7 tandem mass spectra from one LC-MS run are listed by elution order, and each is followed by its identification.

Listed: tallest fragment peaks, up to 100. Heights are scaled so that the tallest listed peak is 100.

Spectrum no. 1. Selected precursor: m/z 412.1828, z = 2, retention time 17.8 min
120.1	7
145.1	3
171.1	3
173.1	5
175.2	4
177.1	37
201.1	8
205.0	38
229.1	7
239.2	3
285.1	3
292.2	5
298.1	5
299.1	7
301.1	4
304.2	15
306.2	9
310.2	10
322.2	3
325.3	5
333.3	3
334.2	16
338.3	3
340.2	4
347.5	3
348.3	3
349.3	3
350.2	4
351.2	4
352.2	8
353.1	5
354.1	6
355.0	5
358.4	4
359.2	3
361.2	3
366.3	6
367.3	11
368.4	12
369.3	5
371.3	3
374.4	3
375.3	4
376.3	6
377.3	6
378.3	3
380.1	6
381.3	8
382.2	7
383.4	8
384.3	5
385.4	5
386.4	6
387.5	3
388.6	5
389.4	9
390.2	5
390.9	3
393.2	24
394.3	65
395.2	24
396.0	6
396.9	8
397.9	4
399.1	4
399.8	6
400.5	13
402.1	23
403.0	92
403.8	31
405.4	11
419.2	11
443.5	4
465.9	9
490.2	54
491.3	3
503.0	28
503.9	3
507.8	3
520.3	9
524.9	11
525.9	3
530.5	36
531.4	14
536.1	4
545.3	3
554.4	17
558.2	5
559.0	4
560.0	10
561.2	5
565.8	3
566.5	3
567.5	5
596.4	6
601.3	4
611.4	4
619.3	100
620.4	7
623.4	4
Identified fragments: 175.2 (y1), 304.2 (y2), 419.2 (y3), 490.2 (y4), 619.3 (y5), 310.2 (y5++), 205.0 (b2), 334.2 (b3), 520.3 (b5), 177.1 (a2), 306.2 (a3), 403.0 (precursor-H2O++), 120.1 (imm(F)), 491.3 (y4 isotope), 620.4 (y5 isotope)
Best hit: GFEADER
Certainty: almost certain
Next best: none found

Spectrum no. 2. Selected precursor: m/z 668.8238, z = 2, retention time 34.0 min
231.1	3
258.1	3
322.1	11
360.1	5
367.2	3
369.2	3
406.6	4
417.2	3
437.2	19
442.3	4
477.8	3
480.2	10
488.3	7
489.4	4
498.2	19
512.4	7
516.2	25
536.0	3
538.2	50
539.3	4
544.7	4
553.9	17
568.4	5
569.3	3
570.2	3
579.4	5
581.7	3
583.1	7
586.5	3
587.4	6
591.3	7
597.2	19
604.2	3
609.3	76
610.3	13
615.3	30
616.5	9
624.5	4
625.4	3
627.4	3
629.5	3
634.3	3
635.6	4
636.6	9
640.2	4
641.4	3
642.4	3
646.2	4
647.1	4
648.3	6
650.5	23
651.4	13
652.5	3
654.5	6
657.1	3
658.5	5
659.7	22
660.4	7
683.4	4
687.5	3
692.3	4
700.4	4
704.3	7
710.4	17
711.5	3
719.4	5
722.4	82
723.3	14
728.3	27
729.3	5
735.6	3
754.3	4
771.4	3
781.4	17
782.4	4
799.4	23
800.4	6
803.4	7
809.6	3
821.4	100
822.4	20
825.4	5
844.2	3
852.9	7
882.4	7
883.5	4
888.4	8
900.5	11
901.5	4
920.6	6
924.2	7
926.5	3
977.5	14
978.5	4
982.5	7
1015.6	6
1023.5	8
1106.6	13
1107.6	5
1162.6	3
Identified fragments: 322.1 (y2), 437.2 (y3), 538.2 (y4), 609.3 (y5), 722.4 (y6), 821.4 (y7), 920.6 (y8), 977.5 (y9), 1106.6 (y10), 553.9 (y10++), 231.1 (b2), 360.1 (b3), 417.2 (b4), 516.2 (b5), 615.3 (b6), 728.3 (b7), 799.4 (b8), 900.5 (b9), 1015.6 (b10), 1162.6 (b11), 591.3 (y5-H2O), 704.3 (y6-H2O), 803.4 (y7-H2O), 480.2 (y9-H2O++), 498.2 (b5-H2O), 597.2 (b6-H2O), 710.4 (b7-H2O), 781.4 (b8-H2O), 882.4 (b9-H2O), 488.3 (a5), 771.4 (a8), 659.7 (precursor-H2O++), 539.3 (y4 isotope), 610.3 (y5 isotope), 616.5 (b6 isotope), 711.5 (b7-H2O isotope), 723.3 (y6 isotope), 729.3 (b7 isotope), 782.4 (b8-H2O isotope), 800.4 (b8 isotope), 822.4 (y7 isotope), 883.5 (b9-H2O isotope), 901.5 (b9 isotope), 978.5 (y9 isotope), 1107.6 (y10 isotope)
Best hit: TEEGVVLATDM[Oxidation]R
Certainty: almost certain
Next best: none found

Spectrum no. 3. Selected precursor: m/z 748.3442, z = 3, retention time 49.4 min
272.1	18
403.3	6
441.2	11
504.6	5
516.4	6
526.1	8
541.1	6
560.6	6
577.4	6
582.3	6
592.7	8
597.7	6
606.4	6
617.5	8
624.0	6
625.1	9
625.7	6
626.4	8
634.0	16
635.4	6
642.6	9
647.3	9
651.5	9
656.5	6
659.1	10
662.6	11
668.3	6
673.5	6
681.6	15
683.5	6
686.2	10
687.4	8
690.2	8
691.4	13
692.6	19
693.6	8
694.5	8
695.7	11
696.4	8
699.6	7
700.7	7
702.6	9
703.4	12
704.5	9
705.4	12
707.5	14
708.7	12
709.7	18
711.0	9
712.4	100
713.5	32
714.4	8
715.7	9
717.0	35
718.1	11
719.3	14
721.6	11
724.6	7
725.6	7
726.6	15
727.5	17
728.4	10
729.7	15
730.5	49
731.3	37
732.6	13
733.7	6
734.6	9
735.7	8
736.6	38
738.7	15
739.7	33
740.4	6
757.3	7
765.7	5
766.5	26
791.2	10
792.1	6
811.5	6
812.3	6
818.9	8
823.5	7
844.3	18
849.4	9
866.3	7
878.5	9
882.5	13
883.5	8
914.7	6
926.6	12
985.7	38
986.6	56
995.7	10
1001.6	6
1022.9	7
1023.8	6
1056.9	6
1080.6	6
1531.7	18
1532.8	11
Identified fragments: 272.1 (y2), 516.4 (y4), 712.4 (y6), 811.5 (y7), 882.5 (y8), 995.7 (y9), 625.1 (b11++), 681.6 (b12++), 717.0 (b13++), 1531.7 (b14), 766.5 (b14++), 986.6 (b18++), 694.5 (y6-H2O), 791.2 (y14++ or b7), 713.5 (y6 isotope), 883.5 (y8 isotope), 1532.8 (b14 isotope)
Best hit: MDDDGEQDDKVIAVPVEDPR
Certainty: highly likely
Next best: none found

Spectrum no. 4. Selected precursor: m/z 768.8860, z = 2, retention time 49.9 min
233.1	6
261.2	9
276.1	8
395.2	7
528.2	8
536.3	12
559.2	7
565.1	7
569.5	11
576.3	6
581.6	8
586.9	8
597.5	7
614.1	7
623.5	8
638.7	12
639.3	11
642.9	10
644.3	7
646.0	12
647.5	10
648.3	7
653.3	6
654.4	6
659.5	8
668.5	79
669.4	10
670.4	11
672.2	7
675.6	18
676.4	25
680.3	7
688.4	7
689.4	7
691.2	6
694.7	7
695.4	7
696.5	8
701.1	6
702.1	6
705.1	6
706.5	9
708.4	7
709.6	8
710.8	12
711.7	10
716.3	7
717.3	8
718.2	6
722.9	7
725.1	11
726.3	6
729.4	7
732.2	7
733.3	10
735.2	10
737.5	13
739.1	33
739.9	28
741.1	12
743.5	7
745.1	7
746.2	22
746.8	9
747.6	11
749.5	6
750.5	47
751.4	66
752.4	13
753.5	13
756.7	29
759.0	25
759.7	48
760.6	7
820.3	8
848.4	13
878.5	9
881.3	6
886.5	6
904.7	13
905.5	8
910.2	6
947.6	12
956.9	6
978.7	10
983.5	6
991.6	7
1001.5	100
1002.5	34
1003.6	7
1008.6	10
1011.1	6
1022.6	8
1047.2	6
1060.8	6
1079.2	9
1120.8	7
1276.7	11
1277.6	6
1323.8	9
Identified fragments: 688.4 (y7), 1001.5 (y10), 536.3 (b4), 670.4 (y7-H2O), 886.5 (y9-H2O), 983.5 (y10-H2O), 233.1 (a2), 261.2 (y3 or b2), 1276.7 (y12 or b11), 759.7 (precursor-H2O++), 1002.5 (y10 isotope)
Best hit: LFFQPSEEQVAGGK
Certainty: almost certain
Next best: none found

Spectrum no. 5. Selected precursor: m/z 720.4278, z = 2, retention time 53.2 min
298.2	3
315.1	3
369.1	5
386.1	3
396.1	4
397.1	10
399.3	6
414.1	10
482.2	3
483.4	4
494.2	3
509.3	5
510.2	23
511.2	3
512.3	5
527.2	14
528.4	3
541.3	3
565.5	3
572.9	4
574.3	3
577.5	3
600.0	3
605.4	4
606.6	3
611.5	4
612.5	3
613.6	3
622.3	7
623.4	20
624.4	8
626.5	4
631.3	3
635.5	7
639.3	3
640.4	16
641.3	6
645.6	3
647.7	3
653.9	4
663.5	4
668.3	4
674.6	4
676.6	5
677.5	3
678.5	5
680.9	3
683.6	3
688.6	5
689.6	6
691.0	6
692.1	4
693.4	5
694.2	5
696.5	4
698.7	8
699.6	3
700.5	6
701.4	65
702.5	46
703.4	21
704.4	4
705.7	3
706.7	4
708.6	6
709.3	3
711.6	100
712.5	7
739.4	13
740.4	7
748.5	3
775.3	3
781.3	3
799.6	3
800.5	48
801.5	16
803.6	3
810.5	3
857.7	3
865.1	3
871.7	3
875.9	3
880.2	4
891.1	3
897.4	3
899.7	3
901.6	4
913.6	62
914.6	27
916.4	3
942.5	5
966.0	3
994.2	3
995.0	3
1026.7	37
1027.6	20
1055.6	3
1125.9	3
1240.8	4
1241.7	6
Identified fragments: 701.4 (y7), 800.5 (y8), 913.6 (y9), 1026.7 (y10), 1240.8 (y12), 315.1 (b3), 414.1 (b4), 527.2 (b5), 640.4 (b6), 739.4 (b7), 396.1 (b4-H2O), 397.1 (b4-NH3), 509.3 (b5-H2O), 510.2 (b5-NH3), 622.3 (b6-H2O), 623.4 (b6-NH3), 711.6 (precursor-H2O++), 511.2 (b5-NH3 isotope), 528.4 (b5 isotope), 624.4 (b6-NH3 isotope), 641.3 (b6 isotope), 740.4 (b7 isotope), 801.5 (y8 isotope), 914.6 (y9 isotope), 1027.6 (y10 isotope)
Best hit: QADVIIVPGTIVSK
Certainty: almost certain
Next best: none found

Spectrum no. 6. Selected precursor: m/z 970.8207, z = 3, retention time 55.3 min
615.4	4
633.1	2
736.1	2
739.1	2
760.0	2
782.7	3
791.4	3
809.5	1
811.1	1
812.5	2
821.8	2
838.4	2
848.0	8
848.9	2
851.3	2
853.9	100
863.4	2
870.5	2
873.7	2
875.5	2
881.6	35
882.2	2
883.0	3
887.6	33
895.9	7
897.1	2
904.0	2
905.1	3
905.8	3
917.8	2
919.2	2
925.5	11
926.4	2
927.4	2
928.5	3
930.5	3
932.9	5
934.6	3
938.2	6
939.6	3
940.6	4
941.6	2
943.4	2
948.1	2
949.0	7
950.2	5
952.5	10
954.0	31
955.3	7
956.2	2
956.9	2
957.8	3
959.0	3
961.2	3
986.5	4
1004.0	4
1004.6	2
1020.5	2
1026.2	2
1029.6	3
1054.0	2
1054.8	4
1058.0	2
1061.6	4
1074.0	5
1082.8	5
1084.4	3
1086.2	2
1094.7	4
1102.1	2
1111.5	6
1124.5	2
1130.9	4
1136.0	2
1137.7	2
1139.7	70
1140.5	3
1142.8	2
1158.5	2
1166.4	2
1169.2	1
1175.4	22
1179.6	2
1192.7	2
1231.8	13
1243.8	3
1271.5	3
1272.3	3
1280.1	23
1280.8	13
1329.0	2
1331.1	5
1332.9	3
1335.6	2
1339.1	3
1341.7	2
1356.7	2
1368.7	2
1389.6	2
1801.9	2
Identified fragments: 925.5 (y17++), 954.0 (y18++), 1082.8 (y21++), 1139.7 (y23++), 1175.4 (y24++), 1231.8 (y25++), 1280.1 (y26++), 853.9 (y26+++), 1061.6 (b12), 949.0 (b20++), 881.6 (y27-H2O+++), 615.4 (b6-H2O), 986.5 (b11-H2O), 887.6 (y27+++ or b10-H2O)
Best hit: SYTPLAGGGTVGGTAEQYVSEEKPSGVIR
Certainty: almost certain
Next best: none found

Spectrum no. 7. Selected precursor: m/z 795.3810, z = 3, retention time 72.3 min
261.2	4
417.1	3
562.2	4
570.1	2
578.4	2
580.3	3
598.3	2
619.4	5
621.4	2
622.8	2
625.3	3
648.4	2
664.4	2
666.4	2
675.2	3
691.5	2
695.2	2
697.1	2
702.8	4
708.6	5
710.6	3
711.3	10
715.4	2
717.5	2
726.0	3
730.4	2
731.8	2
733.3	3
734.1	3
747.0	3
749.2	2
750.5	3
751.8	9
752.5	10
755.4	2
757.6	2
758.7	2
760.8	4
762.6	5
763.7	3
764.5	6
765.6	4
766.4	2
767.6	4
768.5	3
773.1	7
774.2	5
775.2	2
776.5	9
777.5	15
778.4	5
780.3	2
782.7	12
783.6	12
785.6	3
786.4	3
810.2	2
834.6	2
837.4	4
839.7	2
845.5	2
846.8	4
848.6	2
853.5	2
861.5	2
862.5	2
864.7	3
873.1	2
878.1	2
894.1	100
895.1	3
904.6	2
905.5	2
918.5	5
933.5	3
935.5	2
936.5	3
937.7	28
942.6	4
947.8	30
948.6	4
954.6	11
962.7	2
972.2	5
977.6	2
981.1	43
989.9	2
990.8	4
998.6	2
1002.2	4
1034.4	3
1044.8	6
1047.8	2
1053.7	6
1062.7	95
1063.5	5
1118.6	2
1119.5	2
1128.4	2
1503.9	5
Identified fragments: 562.2 (y4), 776.5 (y6), 894.1 (y16++), 937.7 (y17++), 981.1 (y18++), 1062.7 (y19++), 261.2 (b2), 598.3 (b5), 580.3 (b5-H2O), 752.5 (y13++ or b14-H2O++)
Best hit: LFYSSPADPIDSDLSTLYHDK
Certainty: almost certain
Next best: none found

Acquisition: The origin of the sample is Haloferax volcanii. The study characterises the small RNA s479 of the halophilic archaeon Haloferax volcanii by comparing a s479 deletion strain with the wild type. Triplicate cultures of each strain were split into cytosolic and membrane fractions, and each fraction was analysed by label-free GeLC-MS/MS to find proteins under s479 control. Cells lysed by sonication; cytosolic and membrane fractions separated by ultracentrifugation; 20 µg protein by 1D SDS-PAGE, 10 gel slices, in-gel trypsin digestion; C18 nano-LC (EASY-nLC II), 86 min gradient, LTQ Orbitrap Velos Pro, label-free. Sample conditions: strain: H66; genotype: wild type; material: cells; extract: cytosolic fraction; medium: Hv-Ca medium with uracil; time: exponential phase (OD650 0.6-0.74). Proteins were proteolysed with trypsin. Note that the data were acquired on LTQ Orbitrap Velos with CID fragmentation. The fragment scans are low resolution (about ±0.5 m/z).